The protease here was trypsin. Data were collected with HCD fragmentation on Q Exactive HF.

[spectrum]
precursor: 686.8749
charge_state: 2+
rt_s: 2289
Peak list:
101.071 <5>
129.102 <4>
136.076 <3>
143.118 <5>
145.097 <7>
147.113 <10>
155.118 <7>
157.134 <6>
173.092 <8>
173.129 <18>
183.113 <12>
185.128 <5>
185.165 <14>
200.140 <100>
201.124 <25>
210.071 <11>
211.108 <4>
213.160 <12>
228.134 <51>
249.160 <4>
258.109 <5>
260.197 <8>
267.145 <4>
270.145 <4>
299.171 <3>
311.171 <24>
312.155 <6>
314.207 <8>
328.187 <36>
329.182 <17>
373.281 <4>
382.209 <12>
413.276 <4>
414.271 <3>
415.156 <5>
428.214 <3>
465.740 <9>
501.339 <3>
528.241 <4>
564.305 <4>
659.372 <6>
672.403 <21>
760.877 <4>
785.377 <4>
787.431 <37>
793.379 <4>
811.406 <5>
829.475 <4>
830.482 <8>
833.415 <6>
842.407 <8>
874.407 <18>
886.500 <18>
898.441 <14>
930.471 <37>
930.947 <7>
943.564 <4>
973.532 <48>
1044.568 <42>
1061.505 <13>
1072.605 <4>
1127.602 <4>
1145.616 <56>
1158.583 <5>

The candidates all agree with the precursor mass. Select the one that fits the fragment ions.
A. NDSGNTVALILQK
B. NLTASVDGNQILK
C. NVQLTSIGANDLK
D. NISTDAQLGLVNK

B, peptide NLTASVDGNQILK.

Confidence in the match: secure, 99%
Annotated peaks:
200.140,a2
1145.616,y11
228.134,b2
973.532,y9
1044.568,y10
787.431,y7
311.171,b3-18
672.403,y6
886.500,y8
329.182,b3
382.209,b4-18
147.113,y1
173.092,internal-TA
260.197,y2
145.097,internal-TA-28
312.155,b3-17
415.156,internal-DGNQ
101.071,imm Q
211.108,b2-17
373.281,y3
1127.602,y11-18
564.305,y11-18^2
129.102,y1-18
501.339,y4
Looks chimeric with: VIDIPPQSC[+57.0215]ITK (2+), giving b2 213.160, b3 328.187, y7 833.415, y8 930.471, y10 1158.583